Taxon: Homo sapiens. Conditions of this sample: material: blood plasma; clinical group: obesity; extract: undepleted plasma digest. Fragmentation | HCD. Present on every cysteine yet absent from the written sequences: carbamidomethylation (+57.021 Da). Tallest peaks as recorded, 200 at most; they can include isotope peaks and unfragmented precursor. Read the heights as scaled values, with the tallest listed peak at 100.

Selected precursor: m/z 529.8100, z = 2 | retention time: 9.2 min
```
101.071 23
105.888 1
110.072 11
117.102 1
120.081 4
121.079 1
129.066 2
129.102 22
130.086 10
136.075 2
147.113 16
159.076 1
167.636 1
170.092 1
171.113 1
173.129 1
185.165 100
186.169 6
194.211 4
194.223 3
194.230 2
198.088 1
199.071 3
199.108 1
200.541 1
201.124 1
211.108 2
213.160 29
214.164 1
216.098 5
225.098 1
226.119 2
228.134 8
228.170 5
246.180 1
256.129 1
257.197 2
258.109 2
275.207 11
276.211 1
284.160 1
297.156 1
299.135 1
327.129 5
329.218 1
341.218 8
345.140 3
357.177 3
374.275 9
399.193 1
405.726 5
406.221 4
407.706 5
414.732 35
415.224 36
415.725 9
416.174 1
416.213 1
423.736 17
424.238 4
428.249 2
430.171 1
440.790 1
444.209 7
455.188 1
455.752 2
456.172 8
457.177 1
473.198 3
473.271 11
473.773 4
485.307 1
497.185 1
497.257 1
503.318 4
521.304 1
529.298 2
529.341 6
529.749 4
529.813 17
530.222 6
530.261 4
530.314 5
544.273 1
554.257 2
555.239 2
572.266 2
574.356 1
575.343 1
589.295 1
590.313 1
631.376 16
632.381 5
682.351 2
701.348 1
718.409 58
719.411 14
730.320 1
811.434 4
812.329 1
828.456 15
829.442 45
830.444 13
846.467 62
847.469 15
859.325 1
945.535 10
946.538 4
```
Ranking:
1. LVQSGAEVKK, 0.90
Modifications: none; Formula: C46H83N13O15; Bonds covered: 9 of 9; Observed mass: 1057.605 Da; Order not shown by the fragments: none
Fragment matches: 101.071: imm(Q), 129.066: int. GA, 129.102: y1-H2O, 130.086: y1-NH3, 147.113: y1, 185.165: a2, 186.169: a2 13C, 198.088: int. QS-H2O, 213.160: b2, 214.164: b2 13C, 216.098: int. QS, 228.134: int. VQ, 228.170: int. VK, 257.197: y2-H2O, 258.109: int. GAE, 275.207: y2, 276.211: y2 13C, 341.218: b3, 345.140: int. SGAE, 357.177: int. GAEV, 374.275: y3, 414.732: y8-H2O^2+, 415.224: y8-NH3^2+, 415.725: y8-NH3^2+ 13C, 423.736: y8^2+, 424.238: y8^2+ 13C, 428.249: b4, 473.271: y9^2+, 473.773: y9^2+ 13C, 485.307: y4-H2O, 503.318: y4, 521.304: precursor-NH3^2+, 529.813: precursor^2+, 530.314: precursor^2+ 13C, 574.356: y5, 631.376: y6, 632.381: y6 13C, 718.409: y7, 719.411: y7 13C, 828.456: y8-H2O, 829.442: y8-NH3, 830.444: y8-NH3 13C, 846.467: y8, 847.469: y8 13C, 945.535: y9, 946.538: y9 13C